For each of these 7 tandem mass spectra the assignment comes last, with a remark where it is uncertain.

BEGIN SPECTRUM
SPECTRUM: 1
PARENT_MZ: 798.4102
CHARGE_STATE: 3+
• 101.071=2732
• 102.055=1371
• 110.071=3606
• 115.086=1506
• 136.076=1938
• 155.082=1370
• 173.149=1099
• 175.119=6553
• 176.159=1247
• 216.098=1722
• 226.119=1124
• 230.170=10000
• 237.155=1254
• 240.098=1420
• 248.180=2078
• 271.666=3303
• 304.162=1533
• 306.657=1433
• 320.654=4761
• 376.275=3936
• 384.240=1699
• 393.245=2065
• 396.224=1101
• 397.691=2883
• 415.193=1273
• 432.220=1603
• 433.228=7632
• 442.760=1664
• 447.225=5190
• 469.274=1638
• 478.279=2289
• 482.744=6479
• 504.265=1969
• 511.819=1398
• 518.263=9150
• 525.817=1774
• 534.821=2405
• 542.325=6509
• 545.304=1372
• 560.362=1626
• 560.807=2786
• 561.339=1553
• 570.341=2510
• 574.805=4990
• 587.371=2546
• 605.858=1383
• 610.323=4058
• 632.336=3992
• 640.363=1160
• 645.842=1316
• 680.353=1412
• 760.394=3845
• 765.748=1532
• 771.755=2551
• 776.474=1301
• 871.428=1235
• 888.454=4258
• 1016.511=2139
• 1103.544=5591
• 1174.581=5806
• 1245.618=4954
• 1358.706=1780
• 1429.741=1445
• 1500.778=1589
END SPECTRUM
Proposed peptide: (tmt)-SRS(ph)PGVAALAASQQQSLQER
Posterior probability: 0.90
Other contenders: (tmt)-S(ph)RSPGVAALAASQQQSLQER (0.05)
Residues whose order the peaks leave open: S1-R2, P4-G5
Assigned peaks, taking the likeliest candidate: {"y1": 175.119, "y2": 304.162, "y3": 432.220, "y4": 545.304, "y5": 632.336, "y6": 760.394, "y7": 888.454, "y8": 1016.511, "y9": 1103.544, "y10": 1174.581, "y11": 1245.618, "y12": 1358.706, "y13": 1429.741, "y14": 1500.778, "b2²⁺": 237.155, "b3²⁺": 320.654, "b5²⁺": 397.691, "b6²⁺": 447.225, "b7²⁺": 482.744, "b8²⁺": 518.263, "b9²⁺": 574.805, "b10²⁺": 610.323, "b11²⁺": 645.842, "y3-NH3": 415.193, "y7-NH3": 871.428, "b3-H3PO4": 542.325, "b3-H3PO4²⁺": 271.666, "b8-H3PO4²⁺": 469.274, "b9-H3PO4²⁺": 525.817, "b10-H3PO4²⁺": 561.339, "b12-H3PO4²⁺": 640.363, "b12-H2O²⁺": 680.353, "precursor-H3PO4³⁺": 765.748, "int(PG)": 155.082, "int(SQ)": 216.098, "int(PGVAA)": 396.224, "immonium Q": 101.071, "immonium E": 102.055, "tag ion": 230.170}

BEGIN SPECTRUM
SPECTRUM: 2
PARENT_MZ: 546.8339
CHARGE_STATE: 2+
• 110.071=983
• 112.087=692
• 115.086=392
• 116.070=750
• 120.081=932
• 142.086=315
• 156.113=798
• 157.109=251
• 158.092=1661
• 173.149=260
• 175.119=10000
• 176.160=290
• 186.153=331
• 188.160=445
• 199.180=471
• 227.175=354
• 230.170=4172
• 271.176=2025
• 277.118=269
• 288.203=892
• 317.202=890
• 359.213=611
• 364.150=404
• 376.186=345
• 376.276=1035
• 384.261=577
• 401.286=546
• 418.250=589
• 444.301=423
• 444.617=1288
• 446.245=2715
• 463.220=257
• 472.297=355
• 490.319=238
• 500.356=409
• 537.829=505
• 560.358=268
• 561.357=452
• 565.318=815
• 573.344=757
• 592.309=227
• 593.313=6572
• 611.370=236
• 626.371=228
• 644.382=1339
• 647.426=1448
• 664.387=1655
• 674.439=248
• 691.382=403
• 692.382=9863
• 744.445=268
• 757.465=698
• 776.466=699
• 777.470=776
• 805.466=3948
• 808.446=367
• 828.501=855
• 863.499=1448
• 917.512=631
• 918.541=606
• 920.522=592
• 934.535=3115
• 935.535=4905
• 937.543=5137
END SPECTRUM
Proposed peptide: (tmt)-SEFVILR
Posterior probability: 0.99
Other contenders: none close
Residues whose order the peaks leave open: none
Assigned peaks: {"y1": 175.119, "y2": 288.203, "y3": 401.286, "y4": 500.356, "y5": 647.426, "y6": 776.466, "b1": 317.202, "b2": 446.245, "b3": 593.313, "b4": 692.382, "b5": 805.466, "b6": 918.541, "y1-H2O": 157.109, "y1-NH3": 158.092, "y2-NH3": 271.176, "y3-NH3": 384.261, "a2": 418.250, "a3": 565.318, "a4": 664.387, "a5": 777.470, "precursor-H2O²⁺": 537.829, "int(IL-CO)": 199.180, "int(IL)": 227.175, "int(EF)": 277.118, "int(EFV)": 376.186, "immonium R-NH3": 112.087, "immonium F": 120.081, "tag ion": 230.170}

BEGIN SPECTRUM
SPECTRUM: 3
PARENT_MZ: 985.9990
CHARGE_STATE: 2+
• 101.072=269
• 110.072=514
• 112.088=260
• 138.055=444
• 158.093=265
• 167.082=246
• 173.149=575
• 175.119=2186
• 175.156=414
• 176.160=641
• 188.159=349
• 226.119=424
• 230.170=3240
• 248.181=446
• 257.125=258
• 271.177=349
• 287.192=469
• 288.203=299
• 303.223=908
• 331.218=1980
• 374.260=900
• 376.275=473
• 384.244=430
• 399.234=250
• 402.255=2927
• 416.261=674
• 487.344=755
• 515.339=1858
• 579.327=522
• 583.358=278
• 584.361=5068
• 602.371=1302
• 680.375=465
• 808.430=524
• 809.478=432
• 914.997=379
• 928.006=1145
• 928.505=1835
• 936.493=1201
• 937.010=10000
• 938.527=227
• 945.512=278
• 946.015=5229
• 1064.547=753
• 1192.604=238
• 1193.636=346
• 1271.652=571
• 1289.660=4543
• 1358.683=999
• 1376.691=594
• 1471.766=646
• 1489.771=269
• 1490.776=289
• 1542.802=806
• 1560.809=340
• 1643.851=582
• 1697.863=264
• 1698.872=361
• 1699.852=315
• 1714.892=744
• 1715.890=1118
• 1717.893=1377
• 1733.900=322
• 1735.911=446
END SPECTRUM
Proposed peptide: (tmt)-TALS(ph)PQQQQTYGAIR
Posterior probability: 0.99
Other contenders: none close
Residues whose order the peaks leave open: G12-A13
Assigned peaks: {"y1": 175.119, "y2": 288.203, "y4": 416.261, "y5": 579.327, "y6": 680.375, "y7": 808.430, "y8": 936.493, "y9": 1064.547, "y10": 1192.604, "y11": 1289.660, "b1": 331.218, "b2": 402.255, "b3": 515.339, "y1-NH3": 158.093, "y2-NH3": 271.177, "y4-NH3": 399.234, "y11-H2O": 1271.652, "y12-H3PO4": 1358.683, "y13-H3PO4": 1471.766, "y14-H3PO4": 1542.802, "b2-H2O": 384.244, "b4-H3PO4": 584.361, "b6-H3PO4": 809.478, "a1": 303.223, "a2": 374.260, "a3": 487.344, "precursor-H3PO4²⁺": 937.010, "int(PQ)": 226.119, "int(QQ)": 257.125, "immonium Q": 101.072, "immonium R-NH3": 112.088, "tag ion": 230.170}

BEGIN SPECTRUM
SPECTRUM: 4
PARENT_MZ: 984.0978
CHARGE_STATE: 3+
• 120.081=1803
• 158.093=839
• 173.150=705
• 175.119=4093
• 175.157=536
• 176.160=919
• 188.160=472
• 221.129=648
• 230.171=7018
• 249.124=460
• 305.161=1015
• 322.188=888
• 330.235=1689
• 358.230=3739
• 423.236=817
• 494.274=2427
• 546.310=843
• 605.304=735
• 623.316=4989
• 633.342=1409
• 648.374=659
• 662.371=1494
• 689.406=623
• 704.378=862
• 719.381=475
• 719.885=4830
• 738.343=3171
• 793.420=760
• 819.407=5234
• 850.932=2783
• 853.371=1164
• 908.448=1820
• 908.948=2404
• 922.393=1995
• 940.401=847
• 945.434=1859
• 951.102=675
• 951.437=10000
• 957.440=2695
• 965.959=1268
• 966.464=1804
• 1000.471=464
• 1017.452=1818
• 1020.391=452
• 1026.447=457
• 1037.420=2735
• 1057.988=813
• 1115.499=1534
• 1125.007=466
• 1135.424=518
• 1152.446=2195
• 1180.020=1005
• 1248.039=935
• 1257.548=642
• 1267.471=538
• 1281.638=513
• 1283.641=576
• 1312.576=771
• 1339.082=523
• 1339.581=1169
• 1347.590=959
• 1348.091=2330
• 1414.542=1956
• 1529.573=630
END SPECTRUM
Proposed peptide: (tmt)-QSTSADFK(tmt)DFDDDS(ph)DDEATFR
Posterior probability: 0.99
Other contenders: none close
Residues whose order the peaks leave open: S2-T3, F7-K8
Assigned peaks: {"y1": 175.119, "y2": 322.188, "y3": 423.236, "y4": 494.274, "y5": 623.316, "y6": 738.343, "y7": 853.371, "b1": 358.230, "b3": 546.310, "b4": 633.342, "b5": 704.378, "b6": 819.407, "b8²⁺": 662.371, "b9²⁺": 719.885, "b10²⁺": 793.420, "b11²⁺": 850.932, "b12²⁺": 908.448, "b13²⁺": 965.959, "y1-NH3": 158.093, "y2-NH3": 305.161, "y5-H2O": 605.304, "y8-H3PO4": 922.393, "y9-H3PO4": 1037.420, "y10-H3PO4": 1152.446, "y11-H3PO4": 1267.471, "y12-H3PO4": 1414.542, "y13-H3PO4": 1529.573, "y15-H3PO4²⁺": 1017.452, "y20-H3PO4²⁺": 1248.039, "b13-NH3²⁺": 957.440, "b14-H3PO4²⁺": 1000.471, "b15-H3PO4²⁺": 1057.988, "b16-H3PO4²⁺": 1115.499, "b17-H3PO4²⁺": 1180.020, "a1": 330.235, "precursor-H3PO4³⁺": 951.437, "int(TF-CO)": 221.129, "int(TF)": 249.124, "immonium F": 120.081, "tag ion": 230.171, "b12²⁺ isotope": 908.948, "b13²⁺ isotope": 966.464}

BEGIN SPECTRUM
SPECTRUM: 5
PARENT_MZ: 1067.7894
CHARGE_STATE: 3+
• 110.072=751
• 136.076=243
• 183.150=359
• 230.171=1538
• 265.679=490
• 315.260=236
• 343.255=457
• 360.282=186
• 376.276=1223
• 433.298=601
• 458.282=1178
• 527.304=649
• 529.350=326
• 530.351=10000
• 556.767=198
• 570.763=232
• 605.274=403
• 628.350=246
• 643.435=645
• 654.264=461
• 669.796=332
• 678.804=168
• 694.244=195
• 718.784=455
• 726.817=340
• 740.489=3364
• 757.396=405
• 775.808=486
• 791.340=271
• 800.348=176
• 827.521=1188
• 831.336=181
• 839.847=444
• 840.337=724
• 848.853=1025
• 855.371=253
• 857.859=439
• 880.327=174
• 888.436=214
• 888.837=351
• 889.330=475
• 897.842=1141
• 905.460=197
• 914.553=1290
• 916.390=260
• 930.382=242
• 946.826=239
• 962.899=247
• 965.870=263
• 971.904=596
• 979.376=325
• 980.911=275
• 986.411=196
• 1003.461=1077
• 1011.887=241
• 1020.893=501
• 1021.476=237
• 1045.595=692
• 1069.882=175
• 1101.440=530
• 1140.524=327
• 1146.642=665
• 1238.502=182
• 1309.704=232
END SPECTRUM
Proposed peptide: (tmt)-LDS(ph)TEMDHS(ph)ENEDYTMSSPLPGK(tmt)
Posterior probability: 0.95
Other contenders: none close
Residues whose order the peaks leave open: S3-E5, S9-D13
Assigned peaks: {"y1": 376.276, "y2": 433.298, "y3": 530.351, "y3²⁺": 265.679, "y4": 643.435, "y5": 740.489, "y6": 827.521, "y7": 914.553, "y8": 1045.595, "y9": 1146.642, "y10": 1309.704, "b1": 343.255, "b2": 458.282, "b5": 855.371, "b6": 986.411, "b7": 1101.440, "b8": 1238.502, "b13²⁺": 946.826, "b3-H3PO4": 527.304, "b4-H3PO4": 628.350, "b5-H3PO4": 757.396, "b6-H3PO4": 888.436, "b7-H3PO4": 1003.461, "b8-H3PO4": 1140.524, "b8-H3PO4²⁺": 570.763, "b9-H3PO4²⁺": 654.264, "b9-H2O²⁺": 694.244, "b10-H3PO4²⁺": 718.784, "b11-H3PO4²⁺": 775.808, "b13-H3PO4²⁺": 897.842, "b14-H3PO4²⁺": 979.376, "b15-H2O²⁺": 1069.882, "a1": 315.260, "immonium H": 110.072, "immonium Y": 136.076, "tag ion": 230.171}

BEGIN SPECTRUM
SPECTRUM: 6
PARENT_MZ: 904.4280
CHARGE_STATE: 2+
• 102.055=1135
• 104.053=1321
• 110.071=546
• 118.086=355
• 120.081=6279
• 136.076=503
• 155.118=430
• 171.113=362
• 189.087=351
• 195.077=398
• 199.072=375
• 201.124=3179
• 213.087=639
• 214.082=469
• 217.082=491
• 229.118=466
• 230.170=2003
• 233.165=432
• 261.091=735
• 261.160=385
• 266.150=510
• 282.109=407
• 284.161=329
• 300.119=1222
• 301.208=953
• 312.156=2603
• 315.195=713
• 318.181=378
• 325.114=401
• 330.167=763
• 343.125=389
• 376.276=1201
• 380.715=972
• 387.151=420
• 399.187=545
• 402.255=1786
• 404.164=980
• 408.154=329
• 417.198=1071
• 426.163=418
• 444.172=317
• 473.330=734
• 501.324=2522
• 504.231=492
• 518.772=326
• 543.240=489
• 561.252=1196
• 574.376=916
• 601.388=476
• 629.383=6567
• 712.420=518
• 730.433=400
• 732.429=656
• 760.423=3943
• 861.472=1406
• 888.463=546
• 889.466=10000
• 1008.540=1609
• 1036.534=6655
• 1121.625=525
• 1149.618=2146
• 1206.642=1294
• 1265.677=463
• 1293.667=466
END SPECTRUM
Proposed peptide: (tmt)-ATVQMEFLGSSET(ph)V
Posterior probability: 0.55
Other contenders: (tmt)-ATVQMEFLGSS(ph)ETV (0.40)
Assigned peaks, taking the likeliest candidate: {"y1": 118.086, "b1": 301.208, "b2": 402.255, "b3": 501.324, "b4": 629.383, "b5": 760.423, "b6": 889.466, "b7": 1036.534, "b8": 1149.618, "b9": 1206.642, "b10": 1293.667, "y2-H3PO4": 201.124, "y3-H3PO4": 330.167, "y4-H3PO4": 417.198, "y5-H3PO4": 504.231, "y6-H3PO4": 561.252, "a3": 473.330, "a4": 601.388, "a5": 732.429, "a6": 861.472, "a7": 1008.540, "a8": 1121.625, "a10": 1265.677, "int(LG)": 171.113, "int(SE-CO)": 189.087, "int(SE-H2O)": 199.072, "int(SE)": 217.082, "int(FL-CO)": 233.165, "int(ME)": 261.091, "int(FL)": 261.160, "int(FLG)": 318.181, "immonium E": 102.055, "immonium M": 104.053, "immonium F": 120.081, "tag ion": 230.170}

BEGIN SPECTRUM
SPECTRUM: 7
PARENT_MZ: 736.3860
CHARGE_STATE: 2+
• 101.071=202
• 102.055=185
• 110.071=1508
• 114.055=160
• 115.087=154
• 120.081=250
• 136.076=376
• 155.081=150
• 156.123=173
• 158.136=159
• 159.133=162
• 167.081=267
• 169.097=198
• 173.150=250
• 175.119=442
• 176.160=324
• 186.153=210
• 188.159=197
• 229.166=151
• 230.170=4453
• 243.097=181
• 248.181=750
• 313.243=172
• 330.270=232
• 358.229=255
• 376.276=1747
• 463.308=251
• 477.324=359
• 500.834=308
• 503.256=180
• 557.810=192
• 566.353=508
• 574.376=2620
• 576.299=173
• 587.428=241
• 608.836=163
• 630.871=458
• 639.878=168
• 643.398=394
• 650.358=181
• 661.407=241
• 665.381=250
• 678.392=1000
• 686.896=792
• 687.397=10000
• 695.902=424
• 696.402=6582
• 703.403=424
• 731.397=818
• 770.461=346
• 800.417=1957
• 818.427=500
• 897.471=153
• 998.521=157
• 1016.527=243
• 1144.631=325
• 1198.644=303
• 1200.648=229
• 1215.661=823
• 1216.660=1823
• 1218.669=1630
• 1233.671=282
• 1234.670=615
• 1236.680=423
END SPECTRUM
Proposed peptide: (ac)-AEMK(tmt)S(ph)PTK(tmt)
Posterior probability: 0.99
Other contenders: none close
Residues whose order the peaks leave open: M3-K4
Assigned peaks: {"y1": 376.276, "y2": 477.324, "y3": 574.376, "b1": 114.055, "b2": 243.097, "b4": 731.397, "y4-H3PO4": 643.398, "y5-H3PO4²⁺": 500.834, "y6-H3PO4²⁺": 566.353, "y7-H3PO4²⁺": 630.871, "b5-H3PO4": 800.417, "b6-H3PO4": 897.471, "b7-H3PO4": 998.521, "a4": 703.403, "precursor-H3PO4²⁺": 687.397, "immonium E": 102.055, "tag ion": 230.170}

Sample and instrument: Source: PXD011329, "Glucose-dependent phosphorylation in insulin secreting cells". The material is from Rattus norvegicus. Cleaved with trypsin. Acquired on LTQ Orbitrap Elite.